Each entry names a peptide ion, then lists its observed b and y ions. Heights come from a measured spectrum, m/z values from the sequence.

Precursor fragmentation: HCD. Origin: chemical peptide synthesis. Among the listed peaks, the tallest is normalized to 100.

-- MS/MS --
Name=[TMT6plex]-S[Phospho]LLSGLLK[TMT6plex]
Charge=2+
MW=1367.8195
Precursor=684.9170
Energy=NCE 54
376.276[100.0%] [y1]
397.169[36.0%] [b1]
430.294[62.0%] [y6++]
489.360[40.0%] [y2]
510.253[1.0%] [b2]
602.444[9.0%] [y3]
623.337[1.0%] [b3]
659.465[13.0%] [y4]
746.497[14.0%] [y5]
859.581[4.0%] [y6]

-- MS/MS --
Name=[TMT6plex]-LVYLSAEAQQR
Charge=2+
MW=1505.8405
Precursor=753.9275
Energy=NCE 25
175.119[32.0%] [y1]
303.178[5.0%] [y2]
343.254[100.0%] [b1]
431.236[5.0%] [y3]
442.323[92.0%] [b2]
502.273[66.0%] [y4]
605.386[39.0%] [b3]
631.316[8.0%] [y5]
702.353[13.0%] [y6]
718.470[33.0%] [b4]
789.385[37.0%] [y7]
805.502[13.0%] [b5]
876.539[8.0%] [b6]
902.469[19.0%] [y8]
1005.582[27.0%] [b7]
1065.532[37.0%] [y9]
1076.619[7.0%] [b8]
1164.601[29.0%] [y10]
1204.677[5.0%] [b9]
1332.736[3.0%] [b10]

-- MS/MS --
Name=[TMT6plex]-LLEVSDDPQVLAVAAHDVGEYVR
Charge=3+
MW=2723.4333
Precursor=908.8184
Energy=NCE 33
175.119[7.0%] [y1]
343.254[7.0%] [b1]
437.251[2.0%] [y3]
456.338[6.0%] [b2]
487.738[12.0%] [y8++]
523.257[2.0%] [y9++]
558.775[3.0%] [y10++]
585.381[17.0%] [b3]
623.315[4.0%] [y5]
684.449[19.0%] [b4]
722.383[26.0%] [y6]
771.481[6.0%] [b5]
837.410[15.0%] [y7]
862.460[3.0%] [y16++]
886.508[15.0%] [b6]
974.469[19.0%] [y8]
1001.535[100.0%] [b7]
1045.506[19.0%] [y9]
1098.588[3.0%] [b8]
1116.543[37.0%] [y10]
1215.612[22.0%] [y11]
1226.647[20.0%] [b9]
1286.649[23.0%] [y12]
1325.715[4.0%] [b10]
1399.733[14.0%] [y13]
1498.801[3.0%] [y14]

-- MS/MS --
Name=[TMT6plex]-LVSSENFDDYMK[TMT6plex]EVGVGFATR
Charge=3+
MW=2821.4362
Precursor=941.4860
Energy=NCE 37
175.119[60.0%] [y1]
276.167[8.0%] [y2]
343.254[100.0%] [b1]
347.204[7.0%] [y3]
442.323[48.0%] [b2]
529.355[16.0%] [b3]
551.294[17.0%] [y5]
646.880[12.0%] [y10++]
650.362[14.0%] [y6]
707.383[24.0%] [y7]
712.400[11.0%] [y11++]
745.429[24.0%] [b5]
793.932[98.0%] [y12++]
806.452[27.0%] [y8]
851.445[57.0%] [y13++]
859.472[21.0%] [b6]
944.482[24.0%] [b12++]
1009.003[39.0%] [b13++]
1039.514[16.0%] [y16++]
1058.537[13.0%] [b14++]
1087.048[17.0%] [b15++]
1121.568[31.0%] [b8]
1136.582[16.0%] [b16++]
1147.552[11.0%] [y18++]
1191.068[35.0%] [y19++]
1236.595[40.0%] [b9]
1238.627[8.0%] [b18++]
1240.602[38.0%] [y20++]
1292.752[15.0%] [y10]
1324.670[30.0%] [b20++]
1586.856[13.0%] [y12]

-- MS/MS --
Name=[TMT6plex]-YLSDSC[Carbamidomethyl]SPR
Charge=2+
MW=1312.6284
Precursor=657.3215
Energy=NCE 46
175.119[57.8%] [y1]
272.172[54.9%] [y2]
359.204[16.9%] [y3]
393.234[97.2%] [b1]
506.318[45.1%] [b2]
519.234[7.0%] [y4]
593.350[25.3%] [b3]
606.266[93.0%] [y5]
708.377[100.0%] [b4]
721.293[5.6%] [y6]
795.409[19.7%] [b5]
808.325[8.5%] [y7]
921.409[8.5%] [y8]
955.439[4.2%] [b6]

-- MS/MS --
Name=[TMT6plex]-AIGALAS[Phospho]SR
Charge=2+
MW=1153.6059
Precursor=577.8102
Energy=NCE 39
175.119[74.0%] [y1]
262.151[35.0%] [y2]
301.207[62.0%] [b1]
414.291[31.0%] [b2]
471.313[29.0%] [b3]
542.350[100.0%] [b4]
655.434[62.0%] [b5]
726.471[8.0%] [b6]